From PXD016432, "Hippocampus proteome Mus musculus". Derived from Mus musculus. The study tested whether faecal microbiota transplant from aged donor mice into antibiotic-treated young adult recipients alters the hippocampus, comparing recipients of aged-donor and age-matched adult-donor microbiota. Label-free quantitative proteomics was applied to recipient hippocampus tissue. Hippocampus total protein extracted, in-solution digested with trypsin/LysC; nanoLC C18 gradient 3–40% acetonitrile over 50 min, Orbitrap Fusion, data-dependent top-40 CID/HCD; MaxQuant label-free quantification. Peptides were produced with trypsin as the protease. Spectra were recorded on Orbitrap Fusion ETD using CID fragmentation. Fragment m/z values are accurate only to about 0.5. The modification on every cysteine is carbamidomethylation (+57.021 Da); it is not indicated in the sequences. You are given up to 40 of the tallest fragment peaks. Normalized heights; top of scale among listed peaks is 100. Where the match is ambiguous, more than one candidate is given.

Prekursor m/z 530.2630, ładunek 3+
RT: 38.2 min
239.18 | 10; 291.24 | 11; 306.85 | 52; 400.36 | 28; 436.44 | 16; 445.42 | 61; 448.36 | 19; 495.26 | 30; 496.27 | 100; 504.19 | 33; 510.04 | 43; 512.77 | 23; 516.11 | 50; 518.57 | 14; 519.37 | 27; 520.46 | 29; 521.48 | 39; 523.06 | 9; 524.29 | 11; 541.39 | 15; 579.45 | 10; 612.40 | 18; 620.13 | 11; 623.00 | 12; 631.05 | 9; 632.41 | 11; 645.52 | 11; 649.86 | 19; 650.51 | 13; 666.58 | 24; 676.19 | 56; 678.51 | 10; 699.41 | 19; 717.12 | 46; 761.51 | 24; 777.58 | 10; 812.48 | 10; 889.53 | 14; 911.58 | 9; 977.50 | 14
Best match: [+43.0058]-LTADFRDDPDPRK
Probability: 35%
Next best: other (prob. 65%)
Neutral mass: 1587.767 Da
Ions assigned: 306.85 y5^2, 400.36 y3, 612.40 y5, 631.05 y10^2, 666.58 y11^2, 717.12 y12^2, 977.50 b8